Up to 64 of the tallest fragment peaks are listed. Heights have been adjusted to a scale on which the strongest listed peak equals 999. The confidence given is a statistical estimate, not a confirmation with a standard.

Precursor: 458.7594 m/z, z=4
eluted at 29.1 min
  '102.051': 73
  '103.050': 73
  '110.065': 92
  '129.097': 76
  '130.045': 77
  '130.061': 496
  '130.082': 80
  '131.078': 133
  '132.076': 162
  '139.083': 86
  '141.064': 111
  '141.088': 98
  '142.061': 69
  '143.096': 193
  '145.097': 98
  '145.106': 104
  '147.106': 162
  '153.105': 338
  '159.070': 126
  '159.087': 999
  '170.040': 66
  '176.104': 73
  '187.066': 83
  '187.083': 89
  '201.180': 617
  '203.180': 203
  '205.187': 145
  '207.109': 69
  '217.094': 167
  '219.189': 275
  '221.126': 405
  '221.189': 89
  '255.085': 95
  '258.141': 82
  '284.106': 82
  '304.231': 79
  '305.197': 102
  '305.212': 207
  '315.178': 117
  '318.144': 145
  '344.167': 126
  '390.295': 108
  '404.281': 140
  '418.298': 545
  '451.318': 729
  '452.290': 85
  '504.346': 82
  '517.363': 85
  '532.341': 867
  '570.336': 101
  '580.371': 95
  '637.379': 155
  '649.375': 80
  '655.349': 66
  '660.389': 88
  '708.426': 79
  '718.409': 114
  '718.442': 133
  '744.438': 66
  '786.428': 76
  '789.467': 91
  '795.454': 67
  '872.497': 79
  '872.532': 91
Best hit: (+304.21)-LNWATFSAGEK(+304.21)
Certainty: secure, 99%
Modified residues: an iTRAQ 8-plex tag on the N-terminus and an iTRAQ 8-plex tag on K11 | Elemental formula: C70[13C]14H130N20[15N]2O23 | Calculated monoisotopic mass: 1831.0090 Da | Mass error: -0.3 ppm | Matched intensity: 29% | Backbone bonds with an ion: 9 of 10 | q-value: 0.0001 | Measured neutral mass: 1831.008 Da | Stretches of unproven order: T5-F6
Peak annotations:
  '102.051': 73 [unassigned]
  '103.050': 73 [unassigned]
  '110.065': 92 [unassigned]
  '129.097': 76 [unassigned]
  '130.045': 77 [unassigned]
  '130.061': 496 [unassigned]
  '130.082': 80 [unassigned]
  '131.078': 133 [unassigned]
  '132.076': 162 [unassigned]
  '139.083': 86 [unassigned]
  '141.064': 111 [unassigned]
  '141.088': 98 [unassigned]
  '142.061': 69 [unassigned]
  '143.096': 193 [unassigned]
  '145.097': 98 [unassigned]
  '145.106': 104 [unassigned]
  '147.106': 162 [unassigned]
  '153.105': 338 [unassigned]
  '159.070': 126 [unassigned]
  '159.087': 999 [unassigned]
  '170.040': 66 [unassigned]
  '176.104': 73 [unassigned]
  '187.066': 83 [unassigned]
  '187.083': 89 [unassigned]
  '201.180': 617 [unassigned]
  '203.180': 203 [unassigned]
  '205.187': 145 [unassigned]
  '207.109': 69 [unassigned]
  '217.094': 167 [unassigned]
  '219.189': 275 [unassigned]
  '221.126': 405 [unassigned]
  '221.189': 89 [unassigned]
  '255.085': 95 [unassigned]
  '258.141': 82 [unassigned]
  '284.106': 82 [unassigned]
  '304.231': 79 [unassigned]
  '305.197': 102 [unassigned]
  '305.212': 207 [cleaved tag]
  '315.178': 117 [unassigned]
  '318.144': 145 [unassigned]
  '344.167': 126 [unassigned]
  '390.295': 108 [a1]
  '404.281': 140 [unassigned]
  '418.298': 545 [b1]
  '451.318': 729 [y1]
  '452.290': 85 [unassigned]
  '504.346': 82 [a2]
  '517.363': 85 [unassigned]
  '532.341': 867 [b2]
  '570.336': 101 [unassigned]
  '580.371': 95 [y2]
  '637.379': 155 [y3]
  '649.375': 80 [unassigned]
  '655.349': 66 [unassigned]
  '660.389': 88 [unassigned]
  '708.426': 79 [y4]
  '718.409': 114 [b3]
  '718.442': 133 [unassigned]
  '744.438': 66 [unassigned]
  '786.428': 76 [unassigned]
  '789.467': 91 [b4]
  '795.454': 67 [y5]
  '872.497': 79 [b5-H2O]
  '872.532': 91 [unassigned]

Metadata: Taxonomy: Arachis hypogaea. Recorded for this sample: run type: fraction series; material: shell; extract: high-pH reversed-phase peptide fraction; itraq channels: mixed treatment conditions. Enzyme used for proteolysis: trypsin. The mass spectrometer used for acquisition was TripleTOF 5600.